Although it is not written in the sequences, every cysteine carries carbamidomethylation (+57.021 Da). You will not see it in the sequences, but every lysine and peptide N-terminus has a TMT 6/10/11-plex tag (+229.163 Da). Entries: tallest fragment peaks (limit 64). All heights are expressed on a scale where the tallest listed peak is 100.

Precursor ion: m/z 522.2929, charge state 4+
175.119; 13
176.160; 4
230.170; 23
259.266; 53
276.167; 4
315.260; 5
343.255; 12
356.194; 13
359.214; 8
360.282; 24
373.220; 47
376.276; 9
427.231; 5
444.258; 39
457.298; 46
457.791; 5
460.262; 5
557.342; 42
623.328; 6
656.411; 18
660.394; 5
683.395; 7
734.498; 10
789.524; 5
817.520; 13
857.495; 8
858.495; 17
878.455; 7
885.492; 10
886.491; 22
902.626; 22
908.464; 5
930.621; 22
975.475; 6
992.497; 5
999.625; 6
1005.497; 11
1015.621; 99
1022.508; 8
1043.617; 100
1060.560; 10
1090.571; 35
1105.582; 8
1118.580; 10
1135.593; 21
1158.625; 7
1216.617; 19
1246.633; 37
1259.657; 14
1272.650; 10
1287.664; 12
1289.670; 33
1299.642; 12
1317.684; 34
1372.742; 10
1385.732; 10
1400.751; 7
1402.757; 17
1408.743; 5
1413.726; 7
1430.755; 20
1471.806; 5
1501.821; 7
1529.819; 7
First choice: INPESPNIQAIVIAPTR and an aluminium ion in place of three protons (+23.958 Da), position not fixed by the fragments
Confidence: highly likely
Protein: DEAD-box ATP-dependent RNA helicase CshA (cshA, P96614) | Position in protein: 65-81 | Organism: Bacillus subtilis
Assigned peaks:
175.119; 13 [y1]
176.160; 4 [unknown]
230.170; 23 [whole tag]
259.266; 53 [unknown]
276.167; 4 [y2]
315.260; 5 [a1]
343.255; 12 [b1]
356.194; 13 [y3-17]
359.214; 8 [unknown]
360.282; 24 [unknown]
373.220; 47 [y3]
376.276; 9 [unknown]
427.231; 5 [y4-17]
444.258; 39 [y4]
457.298; 46 [b2]
457.791; 5 [unknown]
460.262; 5 [unknown]
557.342; 42 [y5]
623.328; 6 [unknown]
656.411; 18 [y6]
660.394; 5 [unknown]
683.395; 7 [unknown]
734.498; 10 [unknown]
789.524; 5 [unknown]
817.520; 13 [unknown]
857.495; 8 [unknown]
858.495; 17 [unknown]
878.455; 7 [unknown]
885.492; 10 [unknown]
886.491; 22 [unknown]
902.626; 22 [unknown]
908.464; 5 [unknown]
930.621; 22 [unknown]
975.475; 6 [unknown]
992.497; 5 [unknown]
999.625; 6 [unknown]
1005.497; 11 [unknown]
1015.621; 99 [unknown]
1022.508; 8 [unknown]
1043.617; 100 [unknown]
1060.560; 10 [unknown]
1090.571; 35 [unknown]
1105.582; 8 [unknown]
1118.580; 10 [unknown]
1135.593; 21 [unknown]
1158.625; 7 [unknown]
1216.617; 19 [unknown]
1246.633; 37 [b9]
1259.657; 14 [unknown]
1272.650; 10 [unknown]
1287.664; 12 [unknown]
1289.670; 33 [unknown]
1299.642; 12 [b10-18]
1317.684; 34 [unknown]
1372.742; 10 [unknown]
1385.732; 10 [unknown]
1400.751; 7 [unknown]
1402.757; 17 [a11]
1408.743; 5 [unknown]
1413.726; 7 [b11-17]
1430.755; 20 [b11]
1471.806; 5 [unknown]
1501.821; 7 [a12]
1529.819; 7 [b12]

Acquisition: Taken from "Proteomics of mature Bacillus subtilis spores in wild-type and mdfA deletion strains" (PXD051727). Derived from Bacillus subtilis PY79. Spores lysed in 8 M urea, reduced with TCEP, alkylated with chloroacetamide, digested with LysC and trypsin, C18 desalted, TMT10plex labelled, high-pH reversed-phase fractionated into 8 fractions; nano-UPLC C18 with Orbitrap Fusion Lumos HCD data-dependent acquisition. The peptides come from proteins digested with trypsin.